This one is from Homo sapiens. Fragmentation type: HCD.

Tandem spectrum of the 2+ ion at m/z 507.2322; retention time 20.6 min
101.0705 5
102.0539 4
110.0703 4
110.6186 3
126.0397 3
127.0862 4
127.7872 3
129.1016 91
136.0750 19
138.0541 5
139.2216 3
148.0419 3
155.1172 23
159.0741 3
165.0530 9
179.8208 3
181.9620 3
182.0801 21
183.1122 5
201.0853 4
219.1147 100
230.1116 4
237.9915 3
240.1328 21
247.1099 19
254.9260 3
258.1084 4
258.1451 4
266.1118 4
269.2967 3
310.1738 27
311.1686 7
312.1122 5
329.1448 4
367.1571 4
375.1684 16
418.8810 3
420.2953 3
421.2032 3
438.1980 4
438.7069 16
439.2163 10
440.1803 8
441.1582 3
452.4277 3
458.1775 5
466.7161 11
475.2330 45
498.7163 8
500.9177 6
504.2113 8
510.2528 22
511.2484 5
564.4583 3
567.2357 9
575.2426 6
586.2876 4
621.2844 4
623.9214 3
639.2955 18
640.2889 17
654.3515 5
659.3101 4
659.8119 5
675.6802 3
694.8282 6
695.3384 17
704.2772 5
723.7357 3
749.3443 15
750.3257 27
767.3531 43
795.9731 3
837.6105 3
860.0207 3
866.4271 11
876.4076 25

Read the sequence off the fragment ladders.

The precursor is at m/z 507.2322, its charge is 2+, and its neutral mass is 1012.450 Da.

Beginning at water plus a proton (19.018), read the y ions from the C-terminus:
y1 182.0801: +163.0623 = Y
y2 310.1738: +128.0937 = K
y3 439.2163: +129.0425 = E
y4 510.2528: +71.0365 = A
y5 639.2955: +129.0427 = E
y6 767.3531: +128.0576 = Q
y7 866.4271: +99.0740 = V
MH+ exceeds the last y ion by 147.03, corresponding to M(+15.99)

Start at 1.007 (a proton) and follow the b series from the N-terminus:
b2 247.1099: +246.1026 = a gap (could be M(+15.99) + V, in either order)
b3 375.1684: +128.0585 = Q
b4 504.2113: +129.0429 = E
b5 575.2426: +71.0313 = A
Remaining mass between the last b ion and MH+ - H2O: 420.20 = a gap of unknown composition

With a calculated mass of 1012.454 Da, M[Oxidation]VQEAEKY is the matched peptide.

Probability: 0.99
Interpreted peaks: 219.1147: a2 | 475.2330: p-CH4SO++ | 767.3531: y6 | 310.1738: y2 | 750.3257: y6-NH3 | 510.2528: y4 | 182.0801: y1 | 240.1328: EK-H2O internal | 136.0750: imm. Y | 247.1099: b2 | 639.2955: y5 | 640.2889: b6-CH4SO | 375.1684: b3 | 749.3443: y6-H2O | 866.4271: y7 | 439.2163: y3 | 498.7163: p-NH3++ | 504.2113: b4 | 311.1686: b3-CH4SO | 575.2426: b5 | 101.0705: imm. Q | 511.2484: b5-CH4SO | 183.1122: b2-CH4SO | 258.1084: QE internal | 258.1451: EK internal | 621.2844: y5-H2O | 102.0539: imm. E | 201.0853: EA internal | 329.1448: QEA internal | 230.1116: QE-CO internal | 421.2032: y3-H2O